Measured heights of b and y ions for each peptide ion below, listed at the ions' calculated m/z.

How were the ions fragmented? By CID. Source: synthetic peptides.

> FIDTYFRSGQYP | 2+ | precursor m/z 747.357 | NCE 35
• 1233.553:310 "y10"
• 1215.579:30 "b10"
• 1118.526:130 "y9"
• 1017.479:240 "y8"
• 854.416:1000 "y7"
• 787.366:130 "b6"
• 707.347:440 "y6"
• 689.825:20 "b11^2"
• 673.822:20 "y11^2"
• 640.298:250 "b5"
• 617.280:40 "y10^2"
• 608.293:40 "b10^2"
• 509.243:50 "y8^2"
• 477.234:90 "b4"
• 376.187:80 "b3"
• 261.160:50 "b2"

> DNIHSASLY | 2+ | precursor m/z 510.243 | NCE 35
• 838.405:1000 "b8"
• 790.409:50 "y7"
• 725.321:210 "b7"
• 677.325:60 "y6"
• 638.289:140 "b6"
• 567.252:10 "b5"
• 540.266:20 "y5"
• 480.220:60 "b4"
• 453.234:20 "y4"
• 452.730:20 "y8^2"
• 419.706:220 "b8^2"
• 382.197:70 "y3"
• 295.165:160 "y2"
• 230.077:40 "b2"
• 182.081:610 "y1"

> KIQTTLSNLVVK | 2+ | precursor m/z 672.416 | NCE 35
• 1215.731:580 "y11"
• 1197.720:370 "b11"
• 1102.647:950 "y10"
• 1098.652:580 "b10"
• 999.583:380 "b9"
• 974.588:1000 "y9"
• 886.499:250 "b8"
• 873.540:520 "y8"
• 772.493:580 "y7"
• 685.424:120 "b6"
• 659.409:510 "y6"
• 608.369:100 "y11^2"
• 599.364:190 "b11^2"
• 572.377:270 "y5"
• 551.827:180 "y10^2"
• 549.830:210 "b10^2"
• 500.295:300 "b9^2"
• 471.293:80 "b4"
• 458.334:80 "y4"
• 443.753:30 "b8^2"
• 437.274:10 "y8^2"
• 386.750:30 "y7^2"
• 370.245:110 "b3"
• 345.250:120 "y3"
• 343.216:40 "b6^2"
• 246.181:250 "y2"
• 242.186:130 "b2"

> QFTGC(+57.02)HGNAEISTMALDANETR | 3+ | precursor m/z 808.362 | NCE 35
• 1302.553:53 "b12"
• 1215.521:79 "b11"
• 1208.558:145 "y11"
• 1148.010:39 "y21^2"
• 1124.984:145 "b21^2"
• 1121.526:79 "y10"
• 1102.437:79 "b10"
• 1074.476:421 "y20^2"
• 1023.952:39 "y19^2"
• 1020.478:290 "y9"
• 1009.938:158 "b19^2"
• 995.441:26 "y18^2"
• 973.394:53 "b9"
• 952.917:447 "b18^2"
• 917.398:631 "b17^2"
• 915.426:92 "y17^2"
• 902.357:13 "b8"
• 889.437:855 "y8"
• 859.885:592 "b16^2"
• 818.400:881 "y7"
• 788.314:92 "b7"
• 767.824:421 "b14^2"
• 761.364:39 "y14^2"
• 731.293:39 "b6"
• 725.846:39 "y13^2"
• 705.316:1000 "y6"
• 702.304:197 "b13^2"
• 661.324:92 "y12^2"
• 651.780:118 "b12^2"
• 608.264:197 "b11^2"
• 594.234:39 "b5"
• 590.289:513 "y5"
• 561.266:26 "y10^2"
• 551.722:158 "b10^2"
• 519.252:408 "y4"
• 510.743:53 "y9^2"
• 487.201:13 "b9^2"
• 445.222:39 "y8^2"
• 434.203:13 "b4"
• 409.704:39 "y7^2"
• 405.209:79 "y3"
• 394.661:13 "b7^2"
• 276.167:132 "y2"

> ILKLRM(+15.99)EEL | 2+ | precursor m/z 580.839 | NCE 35
• 1047.587:20 "y8"
• 1029.576:20 "b8"
• 934.503:350 "y7"
• 900.534:80 "b7"
• 806.408:370 "y6"
• 771.491:20 "b6"
• 693.324:200 "y5"
• 624.456:60 "b5"
• 537.222:40 "y4"
• 524.297:780 "y8^2"
• 515.292:830 "b8^2"
• 468.354:1000 "b4"
• 450.770:140 "b7^2"
• 386.249:10 "b6^2"
• 355.270:30 "b3"
• 261.145:10 "y2"
• 227.175:100 "b2"

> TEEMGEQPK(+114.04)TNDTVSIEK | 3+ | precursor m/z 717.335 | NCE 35
• 1345.696:30 "y11"
• 1144.494:10 "b9"
• 1024.976:20 "y17^2"
• 1006.505:80 "y9"
• 1002.447:20 "b17^2"
• 960.454:1000 "y16^2"
• 937.925:10 "b16^2"
• 905.457:70 "y8"
• 902.356:10 "b8"
• 895.933:380 "y15^2"
• 830.413:250 "y14^2"
• 805.303:100 "b7"
• 801.902:30 "y13^2"
• 791.415:50 "y7"
• 788.333:40 "b13^2"
• 737.809:30 "b12^2"
• 737.381:30 "y12^2"
• 680.296:20 "b11^2"
• 677.245:70 "b6"
• 676.388:60 "y6"
• 673.352:440 "y11^2"
• 624.825:30 "y10^2"
• 623.274:20 "b10^2"
• 575.340:30 "y5"
• 572.751:20 "b9^2"
• 548.202:20 "b5"
• 503.756:30 "y9^2"
• 491.181:50 "b4"
• 476.271:50 "y4"
• 389.239:10 "y3"
• 360.140:80 "b3"
• 231.098:80 "b2"

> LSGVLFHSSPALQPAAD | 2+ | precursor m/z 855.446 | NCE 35
• 1353.680:20 "y13"
• 1337.721:1000 "b13"
• 1240.596:30 "y12"
• 1209.663:400 "b12"
• 1096.579:90 "b11"
• 1093.527:30 "y11"
• 1025.542:10 "b10"
• 956.468:20 "y10"
• 928.489:170 "b9"
• 869.436:10 "y9"
• 841.457:20 "b8"
• 798.904:50 "y16^2"
• 788.928:700 "b16^2"
• 782.404:170 "y8"
• 755.388:30 "y15^2"
• 754.425:80 "b7"
• 753.409:220 "b15^2"
• 726.878:30 "y14^2"
• 717.891:30 "b14^2"
• 685.352:10 "y7"
• 677.344:20 "y13^2"
• 669.364:100 "b13^2"
• 617.366:20 "b6"
• 614.314:30 "y6"
• 605.335:10 "b12^2"
• 501.230:160 "y5"
• 373.172:530 "y4"

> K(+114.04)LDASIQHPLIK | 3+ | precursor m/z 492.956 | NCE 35
• 1007.527:30 "b8"
• 935.567:20 "y8"
• 870.468:70 "b7"
• 742.409:160 "b6"
• 735.451:200 "y6"
• 665.878:600 "b11^2"
• 629.325:290 "b5"
• 617.861:290 "y11^2"
• 609.336:330 "b10^2"
• 607.393:320 "y5"
• 561.319:1000 "y10^2"
• 552.793:120 "b9^2"
• 542.293:100 "b4"
• 503.806:300 "y9^2"
• 471.256:260 "b3"
• 470.334:520 "y4"
• 468.287:250 "y8^2"
• 435.738:180 "b7^2"
• 424.771:60 "y7^2"
• 373.281:80 "y3"
• 371.708:20 "b6^2"
• 368.229:60 "y6^2"
• 356.229:210 "b2"
• 315.166:40 "b5^2"
• 304.200:80 "y5^2"
• 271.650:20 "b4^2"
• 260.197:60 "y2"
• 187.144:10 "y3^2"
• 147.113:50 "y1"

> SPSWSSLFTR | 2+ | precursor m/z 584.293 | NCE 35
• 993.468:50 "b9"
• 983.495:310 "y8"
• 896.462:260 "y7"
• 892.420:80 "b8"
• 745.352:70 "b7"
• 710.383:1000 "y6"
• 632.267:40 "b6"
• 623.351:370 "y5"
• 545.235:140 "b5"
• 540.777:360 "y9^2"
• 536.319:200 "y4"
• 492.251:90 "y8^2"
• 458.203:120 "b4"
• 448.735:170 "y7^2"
• 423.235:240 "y3"
• 355.695:20 "y6^2"
• 312.179:20 "y5^2"
• 276.167:80 "y2"
• 272.124:70 "b3"
• 185.092:80 "b2"
• 175.119:40 "y1"

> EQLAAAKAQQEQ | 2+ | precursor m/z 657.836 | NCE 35
• 1168.596:151 "b11"
• 1057.564:208 "y10"
• 1039.553:340 "b10"
• 944.480:340 "y9"
• 911.495:302 "b9"
• 873.442:434 "y8"
• 802.405:509 "y7"
• 783.436:189 "b8"
• 731.368:415 "y6"
• 712.399:151 "b7"
• 603.273:396 "y5"
• 593.315:151 "y11^2"
• 584.304:1000 "b6"
• 532.236:113 "y4"
• 529.285:132 "y10^2"
• 520.280:94 "b10^2"
• 513.267:208 "b5"
• 456.251:57 "b9^2"
• 442.230:132 "b4"
• 404.178:189 "y3"
• 371.193:94 "b3"
• 356.703:19 "b7^2"
• 276.119:94 "y2"
• 258.108:226 "b2"

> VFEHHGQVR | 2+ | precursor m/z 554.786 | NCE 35
• 934.453:100 "b8"
• 862.428:240 "y7"
• 835.385:50 "b7"
• 733.385:320 "y6"
• 707.326:40 "b6"
• 650.305:310 "b5"
• 596.326:1000 "y5"
• 513.246:270 "b4"
• 505.252:500 "y8^2"
• 467.730:20 "b8^2"
• 459.267:750 "y4"
• 431.718:270 "y7^2"
• 402.246:60 "y3"
• 376.187:30 "b3"
• 367.196:570 "y6^2"
• 298.667:140 "y5^2"
• 274.187:30 "y2"
• 247.144:80 "b2"
• 175.119:70 "y1"

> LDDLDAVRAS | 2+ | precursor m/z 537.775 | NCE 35
• 969.500:30 "b9"
• 961.458:70 "y9"
• 898.463:190 "b8"
• 846.432:470 "y8"
• 742.362:330 "b7"
• 731.405:190 "y7"
• 643.293:180 "b6"
• 618.321:1000 "y6"
• 572.256:230 "b5"
• 503.294:420 "y5"
• 485.254:740 "b9^2"
• 457.229:220 "b4"
• 449.735:180 "b8^2"
• 432.257:420 "y4"
• 423.719:10 "y8^2"
• 344.145:370 "b3"
• 333.188:620 "y3"
• 229.118:160 "b2"
• 177.087:40 "y2"

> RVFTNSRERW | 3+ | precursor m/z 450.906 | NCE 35
• 646.342:1000 "y4"
• 618.336:200 "b5"
• 597.804:600 "y9^2"
• 573.810:200 "b9^2"
• 548.270:400 "y8^2"
• 504.293:300 "b4"
• 495.759:500 "b8^2"
• 490.241:300 "y3"
• 431.238:900 "b7^2"
• 424.212:100 "y6^2"
• 403.245:300 "b3"
• 361.198:300 "y2"
• 353.188:100 "b6^2"
• 256.177:100 "b2"

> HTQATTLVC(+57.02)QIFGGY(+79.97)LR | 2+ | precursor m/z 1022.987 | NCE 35
• 1907.909:30 "y16"
• 1870.856:180 "b16"
• 1806.861:50 "y15"
• 1757.772:90 "b15"
• 1678.802:230 "y14"
• 1607.765:310 "y13"
• 1514.742:110 "b14"
• 1506.717:360 "y12"
• 1457.721:200 "b13"
• 1405.670:410 "y11"
• 1400.699:590 "b12"
• 1292.586:740 "y10"
• 1253.631:530 "b11"
• 1193.517:470 "y9"
• 1140.547:250 "b10"
• 1033.487:60 "y8"
• 1012.488:130 "b9"
• 954.458:220 "y16^2"
• 935.932:190 "b16^2"
• 905.428:470 "y7"
• 879.389:150 "b15^2"
• 852.457:630 "b8"
• 839.905:110 "y14^2"
• 804.386:70 "y13^2"
• 792.344:1000 "y6"
• 757.875:70 "b14^2"
• 753.389:220 "b7"
• 729.364:50 "b13^2"
• 703.339:90 "y11^2"
• 700.853:80 "b12^2"
• 646.797:280 "y10^2"
• 645.276:630 "y5"
• 640.305:130 "b6"
• 627.319:30 "b11^2"
• 597.262:90 "y9^2"
• 588.254:140 "y4"
• 570.777:30 "b10^2"
• 539.257:50 "b5"
• 531.233:50 "y3"
• 517.247:30 "y8^2"
• 506.748:30 "b9^2"
• 438.210:80 "b4"
• 426.732:70 "b8^2"
• 367.172:30 "b3"
• 288.203:30 "y2"